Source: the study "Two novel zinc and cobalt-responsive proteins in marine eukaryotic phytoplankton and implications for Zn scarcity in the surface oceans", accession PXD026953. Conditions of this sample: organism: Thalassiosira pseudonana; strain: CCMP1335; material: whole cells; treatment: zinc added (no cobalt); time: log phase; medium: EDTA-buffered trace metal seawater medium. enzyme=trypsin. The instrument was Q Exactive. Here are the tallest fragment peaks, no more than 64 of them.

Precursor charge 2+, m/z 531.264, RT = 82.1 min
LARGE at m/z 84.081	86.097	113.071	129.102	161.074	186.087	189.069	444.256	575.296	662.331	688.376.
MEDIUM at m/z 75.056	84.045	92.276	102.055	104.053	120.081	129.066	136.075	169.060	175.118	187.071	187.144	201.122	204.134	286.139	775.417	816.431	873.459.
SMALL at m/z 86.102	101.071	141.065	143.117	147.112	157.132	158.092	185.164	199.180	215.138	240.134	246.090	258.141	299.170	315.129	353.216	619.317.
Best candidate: GMGQIMPTAR - 0.99
Mods: none
What each peak is:
* 84.045 = imm(Q-NH3)
* 86.097 = imm(L/I)
* 101.071 = imm(Q)
* 104.053 = imm(M)
* 158.092 = y1-NH3
* 161.074 = a2
* 175.118 = y1
* 186.087 = internal GQ
* 189.069 = b2
* 246.090 = b3
* 299.170 = internal GQI
* 444.256 = y4
* 575.296 = y5
* 688.376 = y6
* 816.431 = y7
* 873.459 = y8